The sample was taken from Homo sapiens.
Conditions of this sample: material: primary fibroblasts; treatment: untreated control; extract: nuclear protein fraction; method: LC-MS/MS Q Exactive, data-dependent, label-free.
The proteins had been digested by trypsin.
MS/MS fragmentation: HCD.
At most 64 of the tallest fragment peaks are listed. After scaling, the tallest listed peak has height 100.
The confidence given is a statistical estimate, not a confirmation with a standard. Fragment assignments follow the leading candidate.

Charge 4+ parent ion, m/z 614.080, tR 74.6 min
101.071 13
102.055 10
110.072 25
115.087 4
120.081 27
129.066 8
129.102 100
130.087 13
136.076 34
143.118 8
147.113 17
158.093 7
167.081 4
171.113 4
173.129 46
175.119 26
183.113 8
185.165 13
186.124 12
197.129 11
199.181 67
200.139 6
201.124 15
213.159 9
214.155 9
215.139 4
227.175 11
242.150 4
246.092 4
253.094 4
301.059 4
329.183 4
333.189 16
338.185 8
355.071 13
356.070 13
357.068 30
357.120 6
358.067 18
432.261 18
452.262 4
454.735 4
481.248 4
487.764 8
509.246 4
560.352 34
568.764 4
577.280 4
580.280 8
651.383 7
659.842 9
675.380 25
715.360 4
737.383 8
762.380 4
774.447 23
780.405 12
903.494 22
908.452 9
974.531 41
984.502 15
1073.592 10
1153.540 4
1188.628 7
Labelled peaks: 101.071 [immonium Q], 102.055 [immonium E], 110.072 [immonium H], 158.093 [y1-NH3], 175.119 [y1], 199.181 [a2], 227.175 [b2], 242.150 [internal IGA], 329.183 [y6-H2O^2+], 333.189 [y3], 432.261 [y4], 487.764 [y9^2+], 560.352 [y5], 659.842 [y12^2+], 675.380 [y6], 715.360 [y13-NH3^2+], 774.447 [y7], 780.405 [y14^2+], 903.494 [y8], 974.531 [y9], 1073.592 [y10]
Sequence: IIGAKDHASIQMNVAEVDKVTGR at M+1
Estimated confidence: fairly confident
Formula: C104H178N32O34S
Explained intensity: 42%
Backbone bonds with an ion: 12 of 22
From protein: Small ribosomal subunit protein eS21 (RPS21, P63220)
Position in protein: 23-45
Measured neutral mass: 2452.291 Da (M+1 peak)
Order taken from the database: G3-S9, I10-Q11, M12-N13, T21-G22